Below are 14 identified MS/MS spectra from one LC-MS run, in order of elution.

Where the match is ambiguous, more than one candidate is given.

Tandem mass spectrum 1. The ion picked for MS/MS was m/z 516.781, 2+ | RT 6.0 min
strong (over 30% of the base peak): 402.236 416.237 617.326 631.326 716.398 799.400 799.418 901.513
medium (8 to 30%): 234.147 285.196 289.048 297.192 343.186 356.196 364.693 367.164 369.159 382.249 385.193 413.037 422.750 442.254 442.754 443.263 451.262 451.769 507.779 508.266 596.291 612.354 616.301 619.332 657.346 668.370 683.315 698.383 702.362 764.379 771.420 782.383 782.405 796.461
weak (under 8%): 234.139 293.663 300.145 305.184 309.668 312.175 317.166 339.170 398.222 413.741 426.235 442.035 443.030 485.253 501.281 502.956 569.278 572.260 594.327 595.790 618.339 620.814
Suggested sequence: MGKVTNPAKS
Est. probability: 99%
PTMs: none | Explained intensity: 66% | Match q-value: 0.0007 | Protein's organism: Mus musculus | Order taken from the database: T5-N6, K9-S10
Fragment ions: 234.147 is y2 | 285.196 is int GKV | 297.192 is int PAK | 300.145 is b3-NH3 | 305.184 is y3 | 317.166 is b3 | 364.693 is b7(2+) | 398.222 is b4-H2O | 402.236 is y4 | 413.741 is y8-H2O(2+) | 416.237 is b4 | 422.750 is y8(2+) | 442.254 is y9-H2O(2+) | 442.754 is y9-NH3(2+) | 443.263 is int KVTN | 451.262 is y9(2+) | 507.779 is parent-H2O(2+) | 508.266 is parent-NH3(2+) | 617.326 is y6 | 631.326 is b6 | 698.383 is y7-H2O | 716.398 is y7 | 771.420 is a8 | 782.383 is b8-NH3 | 799.418 is b8 | 901.513 is y9

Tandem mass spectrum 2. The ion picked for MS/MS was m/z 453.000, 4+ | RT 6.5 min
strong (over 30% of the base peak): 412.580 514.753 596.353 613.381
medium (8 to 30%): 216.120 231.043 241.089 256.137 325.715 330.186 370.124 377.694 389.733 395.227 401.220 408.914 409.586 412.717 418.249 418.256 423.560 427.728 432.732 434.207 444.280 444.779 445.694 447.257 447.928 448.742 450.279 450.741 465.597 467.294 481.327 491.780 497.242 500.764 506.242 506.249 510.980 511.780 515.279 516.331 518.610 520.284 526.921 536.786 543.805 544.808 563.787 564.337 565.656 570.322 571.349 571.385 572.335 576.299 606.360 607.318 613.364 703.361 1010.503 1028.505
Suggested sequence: EKRDLQEEPAPVRKN
Est. probability: 90%
PTMs: none | Explained intensity: 27% | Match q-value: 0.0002 | Protein's organism: Mus musculus | Order taken from the database: E1-Q6, P9-A10, V12-N15
Fragment ions: 256.137 is b4-H2O(2+) | 448.742 is parent-NH3(4+) | 481.327 is int PVRK | 506.242 is b8-NH3(2+) | 514.753 is b8(2+) | 516.331 is y4 | 520.284 is y9(2+) | 596.353 is y5-NH3 | 613.381 is y5 | 1010.503 is b8-H2O | 1028.505 is b8

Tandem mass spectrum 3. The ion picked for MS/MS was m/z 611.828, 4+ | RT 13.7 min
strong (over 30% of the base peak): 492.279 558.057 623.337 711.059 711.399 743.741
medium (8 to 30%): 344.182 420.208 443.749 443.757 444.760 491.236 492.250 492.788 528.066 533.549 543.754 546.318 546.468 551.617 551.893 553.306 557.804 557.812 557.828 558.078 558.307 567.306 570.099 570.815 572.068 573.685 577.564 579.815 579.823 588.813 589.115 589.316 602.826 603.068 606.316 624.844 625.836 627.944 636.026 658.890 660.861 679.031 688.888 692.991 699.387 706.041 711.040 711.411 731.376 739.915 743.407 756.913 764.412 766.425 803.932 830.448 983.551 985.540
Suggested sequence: [+42.0106]-SSPPEGKLETKAGHPPAVKAGGMR
Est. probability: 90%
PTMs: acetylation on the N-terminus | Explained intensity: 26% | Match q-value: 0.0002 | Protein's organism: Mus musculus | Order taken from the database: S1-S2, P4-L8, E9-T10, G13-H14, P16-K19, G21-R24
Fragment ions: 420.208 is y4 | 443.749 is y9(2+) | 491.236 is y5 | 492.279 is y10(2+) | 557.804 is y22(4+) | 589.316 is y12(2+) | 624.844 is y13(2+) | 688.888 is y14(2+) | 711.059 is y21(3+) | 711.399 is y21(3+) isotope | 731.376 is b14(2+) | 743.407 is y22(3+) | 803.932 is y16(2+) | 983.551 is y10

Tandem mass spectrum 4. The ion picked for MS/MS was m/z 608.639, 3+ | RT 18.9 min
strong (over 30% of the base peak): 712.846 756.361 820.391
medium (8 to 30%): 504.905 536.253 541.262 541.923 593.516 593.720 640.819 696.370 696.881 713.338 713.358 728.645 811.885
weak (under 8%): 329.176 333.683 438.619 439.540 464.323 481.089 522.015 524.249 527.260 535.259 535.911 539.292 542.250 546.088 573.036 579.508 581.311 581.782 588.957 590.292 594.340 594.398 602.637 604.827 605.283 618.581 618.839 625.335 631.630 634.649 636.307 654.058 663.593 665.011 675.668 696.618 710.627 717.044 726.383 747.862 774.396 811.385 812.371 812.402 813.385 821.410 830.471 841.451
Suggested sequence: AIQSGSTTQFHFGMRR
Est. probability: 90%
PTMs: none | Explained intensity: 37% | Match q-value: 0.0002 | Protein's organism: Mus musculus | Order taken from the database: A1-I2, G5-S6, T8-R16
Fragment ions: 581.782 is y9-NH3(2+) | 590.292 is y9(2+) | 602.637 is parent-H2O(3+) | 640.819 is y10(2+) | 712.846 is y12(2+) | 756.361 is y13(2+) | 811.385 is y14-H2O(2+) | 811.885 is y14-NH3(2+) | 820.391 is y14(2+)

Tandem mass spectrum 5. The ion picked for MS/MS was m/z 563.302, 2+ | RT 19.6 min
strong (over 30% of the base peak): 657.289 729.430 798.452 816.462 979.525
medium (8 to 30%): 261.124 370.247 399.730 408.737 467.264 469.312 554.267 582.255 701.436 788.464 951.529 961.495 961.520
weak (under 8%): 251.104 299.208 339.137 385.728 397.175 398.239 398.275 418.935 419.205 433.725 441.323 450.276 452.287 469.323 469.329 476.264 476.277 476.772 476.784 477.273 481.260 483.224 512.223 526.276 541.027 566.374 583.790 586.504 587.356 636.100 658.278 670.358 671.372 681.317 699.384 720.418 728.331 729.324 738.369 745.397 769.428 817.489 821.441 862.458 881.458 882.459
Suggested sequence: VKGIAPYSYAG
Est. probability: 99%
PTMs: none | Explained intensity: 65% | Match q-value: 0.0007 | Protein's organism: Mus musculus | Order taken from the database: V1-I4, A10-G11
Fragment ions: 251.104 is int YS | 261.124 is int PY | 299.208 is int KGI | 370.247 is int KGIA | 397.175 is y4 | 398.275 is b4 | 399.730 is b8-H2O(2+) | 408.737 is b8(2+) | 452.287 is b5-NH3 | 469.312 is b5 | 481.260 is b9-H2O(2+) | 566.374 is b6 | 582.255 is int PYSYA | 657.289 is y6 | 701.436 is a7 | 728.331 is y7 | 729.430 is b7 | 788.464 is a8 | 798.452 is b8-H2O | 816.462 is b8 | 951.529 is a9 | 961.520 is b9-H2O | 979.525 is b9

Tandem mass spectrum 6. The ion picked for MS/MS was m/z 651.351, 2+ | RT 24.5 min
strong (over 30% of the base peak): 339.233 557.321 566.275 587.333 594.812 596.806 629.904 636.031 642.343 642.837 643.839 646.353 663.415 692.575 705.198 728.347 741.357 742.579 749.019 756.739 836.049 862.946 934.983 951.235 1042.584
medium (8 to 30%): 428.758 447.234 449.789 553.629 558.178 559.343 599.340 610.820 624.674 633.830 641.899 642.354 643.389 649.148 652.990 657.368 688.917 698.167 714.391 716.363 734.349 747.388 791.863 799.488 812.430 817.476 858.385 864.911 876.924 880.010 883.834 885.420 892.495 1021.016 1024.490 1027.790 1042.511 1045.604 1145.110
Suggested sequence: EQDIKEDIAKL
Est. probability: 90%
PTMs: none | Explained intensity: 11% | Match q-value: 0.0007 | Protein's organism: Mus musculus | Order taken from the database: E1-E6, I8-A9, K10-L11
Fragment ions: 559.343 is y5 | 642.343 is parent-H2O(2+) | 642.837 is parent-NH3(2+) | 858.385 is b7 | 1024.490 is b9-H2O | 1042.511 is b9

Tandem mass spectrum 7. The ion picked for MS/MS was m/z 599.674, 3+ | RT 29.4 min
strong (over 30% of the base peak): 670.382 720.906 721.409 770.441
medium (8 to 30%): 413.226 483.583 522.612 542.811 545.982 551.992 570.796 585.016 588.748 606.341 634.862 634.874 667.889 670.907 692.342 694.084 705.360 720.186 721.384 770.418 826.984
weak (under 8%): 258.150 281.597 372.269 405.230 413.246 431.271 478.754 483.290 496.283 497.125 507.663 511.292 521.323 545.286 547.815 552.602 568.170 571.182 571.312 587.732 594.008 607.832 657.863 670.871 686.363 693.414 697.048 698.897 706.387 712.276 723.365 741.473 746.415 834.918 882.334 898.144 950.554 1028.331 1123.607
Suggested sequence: SGLVTAALYGRLYERK
Est. probability: 90%
PTMs: none | Explained intensity: 43% | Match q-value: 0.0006 | Protein's organism: Mus musculus | Order taken from the database: S1-G2, A7-K16
Fragment ions: 258.150 is b3 | 511.292 is b6-H2O | 634.862 is y10(2+) | 670.382 is y11(2+) | 720.906 is y12(2+) | 721.409 is y12(2+) isotope | 770.441 is y13(2+) | 826.984 is y14(2+)

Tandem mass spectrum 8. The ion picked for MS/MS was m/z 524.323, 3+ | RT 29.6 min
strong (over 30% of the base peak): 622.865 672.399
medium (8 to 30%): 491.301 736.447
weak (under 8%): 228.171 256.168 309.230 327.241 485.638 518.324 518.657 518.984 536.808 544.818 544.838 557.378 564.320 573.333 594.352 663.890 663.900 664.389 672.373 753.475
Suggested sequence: VKVGVNGFGRIGRLV
Est. probability: 90%
PTMs: none | Explained intensity: 91% | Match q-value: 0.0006 | Order taken from the database: N6-R10, I11-V15
Fragment ions: 228.171 is b2 | 256.168 is int VGV | 309.230 is b3-H2O | 327.241 is b3 | 491.301 is y14(3+) | 518.324 is parent-H2O(3+) | 518.657 is parent-H2O(3+) isotope | 544.818 is y10(2+) | 557.378 is y5 | 594.352 is y11(2+) | 622.865 is y12(2+) | 663.890 is y13-NH3(2+) | 672.399 is y13(2+) | 736.447 is y14(2+) | 753.475 is y7-NH3

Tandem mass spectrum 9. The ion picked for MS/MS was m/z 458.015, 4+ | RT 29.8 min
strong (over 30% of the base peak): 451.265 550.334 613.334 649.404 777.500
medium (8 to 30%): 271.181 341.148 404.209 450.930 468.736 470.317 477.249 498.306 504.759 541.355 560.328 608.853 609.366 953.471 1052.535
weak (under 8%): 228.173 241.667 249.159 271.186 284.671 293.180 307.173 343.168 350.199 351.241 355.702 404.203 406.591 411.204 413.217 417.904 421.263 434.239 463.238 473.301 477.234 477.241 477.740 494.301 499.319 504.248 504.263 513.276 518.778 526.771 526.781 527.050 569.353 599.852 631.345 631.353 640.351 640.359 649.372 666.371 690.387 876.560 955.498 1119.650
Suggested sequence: RAKPPRAVDGATTRPVH
Est. probability: 90%
PTMs: none | Explained intensity: 13% | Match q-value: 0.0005 | Protein's organism: Mus musculus | Order taken from the database: R1-P5, R6-A7, D9-G10, T12-H17
Fragment ions: 350.199 is b10(3+) | 355.702 is y6(2+) | 468.736 is y9-NH3(2+) | 477.241 is y9(2+) | 526.781 is y10(2+) | 560.328 is b11(2+) | 631.345 is y12-H2O(2+) | 640.351 is y12(2+) | 876.560 is b8 | 953.471 is y9 | 1052.535 is y10 | 1119.650 is b11

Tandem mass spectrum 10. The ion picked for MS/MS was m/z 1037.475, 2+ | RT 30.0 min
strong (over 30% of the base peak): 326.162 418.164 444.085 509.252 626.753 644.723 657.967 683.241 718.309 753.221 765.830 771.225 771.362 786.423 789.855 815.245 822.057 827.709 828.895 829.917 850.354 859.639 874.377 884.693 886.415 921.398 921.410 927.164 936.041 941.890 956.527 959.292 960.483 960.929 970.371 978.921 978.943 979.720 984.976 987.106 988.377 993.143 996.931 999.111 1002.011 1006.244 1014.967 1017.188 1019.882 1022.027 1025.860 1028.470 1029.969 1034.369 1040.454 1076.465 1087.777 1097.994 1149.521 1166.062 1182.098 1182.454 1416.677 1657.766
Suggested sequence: TGSGDPKEEEEEELVDPLT
Est. probability: 90%
PTMs: none | Explained intensity: 11% | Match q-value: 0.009 | Protein's organism: Mus musculus | Order taken from the database: T1-G4, P6-E12, E13-L14, V15-P17, L18-T19
Fragment ions: 418.164 is b5 | 765.830 is b14(2+) | 771.362 is y13-H2O(2+) | 786.423 is y7 | 828.895 is y14(2+) | 886.415 is y15(2+) | 921.398 is b17(2+) | 1028.470 is parent-H2O(2+)

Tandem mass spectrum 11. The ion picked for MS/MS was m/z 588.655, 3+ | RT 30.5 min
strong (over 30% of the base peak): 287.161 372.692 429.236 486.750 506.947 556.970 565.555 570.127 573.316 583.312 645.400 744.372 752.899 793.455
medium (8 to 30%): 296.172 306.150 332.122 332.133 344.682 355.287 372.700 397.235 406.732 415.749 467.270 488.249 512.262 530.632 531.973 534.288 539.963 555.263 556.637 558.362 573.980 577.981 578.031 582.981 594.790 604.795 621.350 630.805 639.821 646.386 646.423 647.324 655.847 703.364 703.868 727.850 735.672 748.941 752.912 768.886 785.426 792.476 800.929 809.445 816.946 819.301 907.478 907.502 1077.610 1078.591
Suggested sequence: PPQLHNGLDFSAKVIQ
Est. probability: 99%
PTMs: none | Explained intensity: 45% | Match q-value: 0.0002 | Protein's organism: Mus musculus | Order taken from the database: Q3-H5, A12-K13
Fragment ions: 287.161 is b5(2+) | 306.150 is b3-NH3 | 372.692 is b7(2+) | 429.236 is b8(2+) | 486.750 is b9(2+) | 558.362 is y5 | 573.316 is b5 | 582.981 is parent-NH3(3+) | 583.312 is parent-NH3(3+) isotope | 594.790 is b11-H2O(2+) | 630.805 is b12-NH3(2+) | 645.400 is y6 | 647.324 is int PQLHNG | 655.847 is y12-H2O(2+) | 703.364 is b13(2+) | 703.868 is b13(2+) isotope | 744.372 is b7 | 752.899 is b14(2+) | 785.426 is y14(2+) | 792.476 is y7 | 800.929 is b15-NH3(2+) | 809.445 is b15(2+) | 907.478 is y8 | 1077.610 is y10

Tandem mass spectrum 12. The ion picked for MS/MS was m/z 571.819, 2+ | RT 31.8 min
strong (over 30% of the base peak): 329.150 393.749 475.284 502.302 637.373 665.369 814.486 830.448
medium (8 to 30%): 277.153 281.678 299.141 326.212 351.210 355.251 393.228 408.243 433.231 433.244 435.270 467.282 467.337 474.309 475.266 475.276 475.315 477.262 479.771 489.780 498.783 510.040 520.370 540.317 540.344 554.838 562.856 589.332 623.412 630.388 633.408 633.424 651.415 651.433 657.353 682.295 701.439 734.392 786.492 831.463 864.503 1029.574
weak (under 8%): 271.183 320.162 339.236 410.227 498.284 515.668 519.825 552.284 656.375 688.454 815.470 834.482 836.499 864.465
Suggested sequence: [+42.0106]-AAKPKLYYF
Est. probability: 99%
PTMs: acetylation on the N-terminus | Explained intensity: 29% | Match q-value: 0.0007 | Protein's organism: Mus musculus | Order taken from the database: P4-L6, Y8-F9
Fragment ions: 326.212 is b6(2+) | 329.150 is y2 | 339.236 is int PKL | 479.771 is y7(2+) | 502.302 is int PKLY | 633.408 is b6-H2O | 651.415 is b6 | 814.486 is b7 | 830.448 is y6 | 1029.574 is y8

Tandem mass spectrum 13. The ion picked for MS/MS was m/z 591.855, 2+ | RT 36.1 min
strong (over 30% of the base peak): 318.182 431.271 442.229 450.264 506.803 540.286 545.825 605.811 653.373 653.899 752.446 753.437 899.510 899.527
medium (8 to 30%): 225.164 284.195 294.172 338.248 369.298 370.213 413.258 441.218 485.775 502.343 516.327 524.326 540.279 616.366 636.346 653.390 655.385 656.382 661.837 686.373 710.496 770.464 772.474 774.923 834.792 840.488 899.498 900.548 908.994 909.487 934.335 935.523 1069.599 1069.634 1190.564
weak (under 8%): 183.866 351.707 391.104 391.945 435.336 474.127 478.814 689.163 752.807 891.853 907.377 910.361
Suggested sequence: LGLFVLVHRE
Est. probability: 99%
PTMs: none | Explained intensity: 40% | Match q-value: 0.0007 | Protein's organism: Mus musculus | Order taken from the database: H8-E10
Fragment ions: 284.195 is b3 | 318.182 is y5-H2O(2+) | 413.258 is b4-H2O | 431.271 is b4 | 441.218 is y3 | 450.264 is y7(2+) | 506.803 is y8(2+) | 540.286 is y4 | 636.346 is y5-NH3 | 653.373 is y5 | 752.446 is y6 | 899.510 is y7 | 1069.599 is y9

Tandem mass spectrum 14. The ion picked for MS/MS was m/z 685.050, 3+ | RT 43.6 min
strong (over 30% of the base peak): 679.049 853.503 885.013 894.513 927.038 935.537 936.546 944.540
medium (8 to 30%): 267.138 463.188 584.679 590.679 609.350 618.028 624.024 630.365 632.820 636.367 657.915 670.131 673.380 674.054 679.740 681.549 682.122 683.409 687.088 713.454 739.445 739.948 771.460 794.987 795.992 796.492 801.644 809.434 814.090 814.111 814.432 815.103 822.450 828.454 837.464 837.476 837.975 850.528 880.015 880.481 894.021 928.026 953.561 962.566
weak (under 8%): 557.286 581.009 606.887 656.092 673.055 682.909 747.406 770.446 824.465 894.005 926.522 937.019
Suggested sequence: EAFDLLRSGKSIRTVLTF
Est. probability: 99%
PTMs: none | Explained intensity: 50% | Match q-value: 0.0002 | Protein's organism: Mus musculus | Order taken from the database: R7-K10, S11-V15
Fragment ions: 267.138 is y2 | 463.188 is b4 | 679.049 is parent-H2O(3+) | 682.909 is y12(2+) | 683.409 is y12(2+) isotope | 739.445 is y13(2+) | 739.948 is y13(2+) isotope | 795.992 is y14(2+) | 796.492 is y14(2+) isotope | 828.454 is b15-H2O(2+) | 837.476 is b15(2+) | 837.975 is b15(2+) isotope | 853.503 is y15(2+) | 885.013 is b16-H2O(2+) | 894.005 is b16(2+) | 927.038 is y16(2+) | 935.537 is b17-H2O(2+) | 936.546 is y8 | 944.540 is b17(2+) | 953.561 is y17-H2O(2+) | 962.566 is y17(2+)

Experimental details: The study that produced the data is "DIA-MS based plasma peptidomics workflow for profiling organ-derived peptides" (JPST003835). Source species: Mus musculus. Sample details: material: liver; extract: endogenous peptide extract. A protease was not used on the sample before the peptides were measured. Measurements were performed with timsTOF HT as the instrument.